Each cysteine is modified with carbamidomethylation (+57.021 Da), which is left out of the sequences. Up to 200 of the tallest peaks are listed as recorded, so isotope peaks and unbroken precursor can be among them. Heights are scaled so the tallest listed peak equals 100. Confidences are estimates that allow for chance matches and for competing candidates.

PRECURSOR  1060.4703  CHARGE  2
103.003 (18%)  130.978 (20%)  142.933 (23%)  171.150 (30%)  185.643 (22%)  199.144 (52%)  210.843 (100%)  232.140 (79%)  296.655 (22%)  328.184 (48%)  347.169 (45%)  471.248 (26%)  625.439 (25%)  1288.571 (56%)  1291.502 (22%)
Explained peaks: [(171.15, "a2"), (199.14, "b2"), (232.14, "y2"), (328.18, "b3"), (347.17, "y3"), (471.25, "VELE internal"), (1288.57, "y12")]
Candidate peptides:
1. VVELEDM[Oxidation]PAESEEDAIDGR, 90%
Formula: C86H138N22O38S
Matched intensity: 57%
Backbone bonds with an ion: 5 of 18
Species: Cupriavidus necator
Precursor neutral mass: 2118.926 Da
Residues whose order the peaks leave open: L4-M7, P8-I16, G18-R19

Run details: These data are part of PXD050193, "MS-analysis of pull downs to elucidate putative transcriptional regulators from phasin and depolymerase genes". The biological material was derived from Cupriavidus necator H16. The sample: strain: Re2058/pCB113 (derived from H16); material: promoter pull-down eluate from crude protein extract; medium: mineral salts medium with canola oil and urea; treatment: promoter DNA pull-down. The protease used was trypsin. Analysis was carried out on Q Exactive HF. The peak lists were processed by MaxQuant, which moves fragments of known charge to their 1+ m/z.